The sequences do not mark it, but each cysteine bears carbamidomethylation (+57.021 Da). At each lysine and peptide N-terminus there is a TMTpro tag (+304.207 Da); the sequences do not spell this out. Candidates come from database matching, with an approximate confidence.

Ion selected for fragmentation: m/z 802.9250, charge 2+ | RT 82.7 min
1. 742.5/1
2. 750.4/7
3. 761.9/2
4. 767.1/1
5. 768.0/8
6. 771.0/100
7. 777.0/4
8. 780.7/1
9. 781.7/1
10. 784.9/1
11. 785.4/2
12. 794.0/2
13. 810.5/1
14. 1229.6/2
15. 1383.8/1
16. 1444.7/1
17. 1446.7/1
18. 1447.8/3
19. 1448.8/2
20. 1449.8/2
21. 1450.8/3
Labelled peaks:
b5: 810.5
prec-H2O++: 794.0
Putative IDs:
  AYTGIWSM[Oxidation]LSR: 60%
Observed mass: 1603.835 Da

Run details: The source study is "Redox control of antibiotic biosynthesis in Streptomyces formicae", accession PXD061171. Material from Streptomyces formicae was analysed. Sample conditions: material: whole-cell biomass; medium: SFM agar; time: 5 days growth. Proteins were digested with trypsin. The spectra come from Orbitrap Eclipse, and fragmentation was by CID. Expect fragment mass errors of up to 0.5 m/z.